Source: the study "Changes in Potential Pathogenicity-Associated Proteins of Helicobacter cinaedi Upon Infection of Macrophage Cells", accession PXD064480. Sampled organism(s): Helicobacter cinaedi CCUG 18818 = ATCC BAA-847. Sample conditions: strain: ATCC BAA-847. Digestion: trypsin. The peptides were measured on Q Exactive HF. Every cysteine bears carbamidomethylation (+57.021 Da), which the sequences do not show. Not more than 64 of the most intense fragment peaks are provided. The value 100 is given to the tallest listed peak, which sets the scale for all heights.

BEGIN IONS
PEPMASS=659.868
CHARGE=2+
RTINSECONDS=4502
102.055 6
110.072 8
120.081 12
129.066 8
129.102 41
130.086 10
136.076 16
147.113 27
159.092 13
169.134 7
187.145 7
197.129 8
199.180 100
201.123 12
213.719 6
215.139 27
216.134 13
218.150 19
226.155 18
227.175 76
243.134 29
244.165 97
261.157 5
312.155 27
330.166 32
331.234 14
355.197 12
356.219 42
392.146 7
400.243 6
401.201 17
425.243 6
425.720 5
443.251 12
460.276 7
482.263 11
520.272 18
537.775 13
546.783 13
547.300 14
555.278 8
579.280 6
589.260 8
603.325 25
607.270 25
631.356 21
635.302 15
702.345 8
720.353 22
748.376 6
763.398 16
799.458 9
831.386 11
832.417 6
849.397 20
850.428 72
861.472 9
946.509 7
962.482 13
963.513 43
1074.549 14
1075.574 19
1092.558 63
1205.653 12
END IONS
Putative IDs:
  ILEISKDFEPK | confident, 99%
Calculated mass: 1317.7180 Da; Share of listed intensity explained: 75%; Backbone bonds with an ion: 9 of 10; Protein's organism: Helicobacter cinaedi; Neutral mass: 1317.721 Da
Peaks accounted for: y1 = 147.113 | y2 = 244.165 | y4 = 520.272 | y5 = 635.302 | y6 = 763.398 | y7 = 850.428 | y7^2 = 425.720 | y8 = 963.513 | y8^2 = 482.263 | y9 = 1092.558 | y9^2 = 546.783 | y10 = 1205.653 | y10^2 = 603.325 | b2 = 227.175 | b3 = 356.219 | b7 = 799.458 | b9 = 1075.574 | y1-18 = 129.102 | y1-17 = 130.086 | y2-18 = 226.155 | y3-18 = 355.197 | y7-18 = 832.417 | y9-18 = 1074.549 | y9-18^2 = 537.775 | a2 = 199.180 | int(IS) = 201.123 | int(LE-28) = 215.139 | int(SK) = 216.134 | int(LE) = 243.134 | int(EIS-18) = 312.155 | int(EIS) = 330.166 | int(DFE) = 392.146 | int(LEIS) = 443.251 | immonium E = 102.055 | immonium F = 120.081